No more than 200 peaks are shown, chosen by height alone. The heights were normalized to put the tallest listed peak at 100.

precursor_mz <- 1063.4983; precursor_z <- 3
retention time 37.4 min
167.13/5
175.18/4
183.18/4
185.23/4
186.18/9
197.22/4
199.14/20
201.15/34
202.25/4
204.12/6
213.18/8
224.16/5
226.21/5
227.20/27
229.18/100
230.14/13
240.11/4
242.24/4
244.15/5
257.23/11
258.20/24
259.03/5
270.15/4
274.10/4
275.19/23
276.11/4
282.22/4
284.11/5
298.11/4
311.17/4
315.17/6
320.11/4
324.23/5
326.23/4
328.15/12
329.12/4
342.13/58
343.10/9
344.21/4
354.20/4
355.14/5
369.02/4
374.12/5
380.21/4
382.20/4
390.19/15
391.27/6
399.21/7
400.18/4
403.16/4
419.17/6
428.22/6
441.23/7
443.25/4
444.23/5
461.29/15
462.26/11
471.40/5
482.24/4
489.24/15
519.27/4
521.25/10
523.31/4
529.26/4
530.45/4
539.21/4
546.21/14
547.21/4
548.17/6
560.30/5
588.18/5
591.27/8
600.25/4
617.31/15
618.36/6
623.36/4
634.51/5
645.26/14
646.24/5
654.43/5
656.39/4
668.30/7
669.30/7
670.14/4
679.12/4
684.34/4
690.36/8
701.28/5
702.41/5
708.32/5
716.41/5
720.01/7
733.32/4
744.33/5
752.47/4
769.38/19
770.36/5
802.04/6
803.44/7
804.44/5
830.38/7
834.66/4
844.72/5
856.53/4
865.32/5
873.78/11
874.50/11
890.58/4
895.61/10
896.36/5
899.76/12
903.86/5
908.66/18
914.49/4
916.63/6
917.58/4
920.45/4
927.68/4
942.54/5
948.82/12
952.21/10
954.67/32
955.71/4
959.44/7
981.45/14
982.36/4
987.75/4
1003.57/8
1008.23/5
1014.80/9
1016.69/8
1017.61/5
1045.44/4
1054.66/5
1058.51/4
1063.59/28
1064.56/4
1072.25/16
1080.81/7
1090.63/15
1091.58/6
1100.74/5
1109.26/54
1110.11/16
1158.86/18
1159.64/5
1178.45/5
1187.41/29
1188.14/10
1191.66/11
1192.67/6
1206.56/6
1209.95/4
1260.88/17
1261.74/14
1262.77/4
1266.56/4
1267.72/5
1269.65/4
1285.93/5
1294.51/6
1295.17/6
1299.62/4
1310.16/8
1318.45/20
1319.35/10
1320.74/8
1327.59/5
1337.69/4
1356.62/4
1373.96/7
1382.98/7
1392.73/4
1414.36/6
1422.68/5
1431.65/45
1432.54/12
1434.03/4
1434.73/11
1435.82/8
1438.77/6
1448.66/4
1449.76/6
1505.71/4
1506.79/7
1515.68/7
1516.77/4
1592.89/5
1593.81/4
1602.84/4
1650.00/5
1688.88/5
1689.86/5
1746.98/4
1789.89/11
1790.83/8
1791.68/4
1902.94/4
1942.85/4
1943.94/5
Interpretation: VEVPEDFGVGQEITSYTAREPDTFMDQK, 99%
Modifications: none; Formula: C139H210N34O50S; Precursor error: +2.3 ppm; Explained intensity: 33%; Cleavages seen: 18 of 27; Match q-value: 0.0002; Protein match: Cadherin-1 (Cdh1, P09803); Species: Mus musculus; Order not shown by the fragments: V1-E2, P4-E5, D6-F7, G10-Q11, T14-Y16, R19-E20, P21-D22, Q27-K28
Interpreted peaks: 201.15 -> a2 | 229.18 -> b2 | 257.23 -> y2-H2O | 258.20 -> y2-NH3 | 275.19 -> y2 | 328.15 -> b3 | 390.19 -> y3 | 521.25 -> y4 | 668.30 -> y5 | 769.38 -> y6 | 770.36 -> y6 iso1 | 895.61 -> y15++ | 952.21 -> y16++ | 954.67 -> y25+++ | 981.45 -> y8 | 982.36 -> y8 iso1 | 1016.69 -> y17++ | 1109.26 -> y19++ | 1158.86 -> y20++ | 1187.41 -> y21++ | 1260.88 -> y22++ or b23++ | 1266.56 -> y10 | 1318.45 -> y23++ | 1337.69 -> y11 | 1431.65 -> y25++ | 1438.77 -> y12 | 1789.89 -> y15 | 1790.83 -> y15 iso1 | 1902.94 -> y16

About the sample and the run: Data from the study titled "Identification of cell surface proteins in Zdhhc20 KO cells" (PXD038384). The sample material stems from Mus musculus. Conditions of this sample: material: pancreatic cancer cells; genotype: wild type (parental); extract: cell surface biotinylation enrichment. Digestion protease: trypsin. Instrument used: Orbitrap Fusion Lumos. Fragmentation used: HCD. Expect fragment mass errors of up to 0.5 m/z.